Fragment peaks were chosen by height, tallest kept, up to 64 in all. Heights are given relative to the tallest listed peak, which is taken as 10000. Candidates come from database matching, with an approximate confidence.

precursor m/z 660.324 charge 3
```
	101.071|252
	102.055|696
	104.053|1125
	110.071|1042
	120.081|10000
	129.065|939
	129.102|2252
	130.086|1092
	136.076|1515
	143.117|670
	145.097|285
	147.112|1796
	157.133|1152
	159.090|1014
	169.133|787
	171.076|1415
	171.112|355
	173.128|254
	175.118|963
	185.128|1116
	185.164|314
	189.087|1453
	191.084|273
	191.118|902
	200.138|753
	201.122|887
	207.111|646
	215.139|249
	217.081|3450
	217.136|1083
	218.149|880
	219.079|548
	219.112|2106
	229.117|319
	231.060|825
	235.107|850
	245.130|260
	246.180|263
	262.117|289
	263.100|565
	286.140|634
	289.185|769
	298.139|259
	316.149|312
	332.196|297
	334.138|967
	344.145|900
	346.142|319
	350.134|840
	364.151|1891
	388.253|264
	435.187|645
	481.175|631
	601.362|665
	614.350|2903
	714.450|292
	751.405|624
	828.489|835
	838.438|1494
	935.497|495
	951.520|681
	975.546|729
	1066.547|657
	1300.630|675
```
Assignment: TDFALMSFDISHPEVAAK [confident, 99%]
Modifications: none | Chemical formula: C89H135N21O28S | Explained intensity: 78% | Bonds covered: 12 of 17 | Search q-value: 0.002 | From protein: Phospholipase B-like (PCOR1329_LOCUS12471, A0ABN9QJZ9) | Position in protein: 64-81
Peak assignments:
mz,ion
147.112,y(1)
218.149,y(2)
289.185,y(3)
145.097,y(3)^2+
388.253,y(4)
614.350,y(6)
751.405,y(7)
838.438,y(8)
951.520,y(9)
1066.547,y(10)
217.081,b(2)
364.151,b(3)
435.187,b(4)
129.102,y(1)-18
130.086,y(1)-17
200.138,y(2)-18
201.122,y(2)-17
346.142,b(3)-18
189.087,a(2)
143.117,VA-28 internal
157.133,AL-28 internal
171.112,VA internal
185.128,AL internal
191.084,MS-28 internal
191.118,FA-28 internal
207.111,SF-28 internal
217.136,LM-28 internal
219.079,MS internal
219.112,FA internal
229.117,DI internal
235.107,SF internal
245.130,LM internal
263.100,DF internal
298.139,DIS-18 internal
316.149,DIS internal
332.196,FAL internal
334.138,DFA internal
350.134,SFD internal
481.175,MSFD internal
102.055,imm(E)
104.053,imm(M)
110.071,imm(H)
120.081,imm(F)

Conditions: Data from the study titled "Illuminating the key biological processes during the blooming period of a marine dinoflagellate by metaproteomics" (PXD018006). Sample source (organism): Prorocentrum donghaiense. Sample conditions: material: cells (field phytoplankton); setting: coastal sea, dinoflagellate bloom area; extract: tryptic peptides, high-pH reversed-phase fraction. Proteins were digested with trypsin. MS/MS on Q Exactive HF, fragmentation by HCD.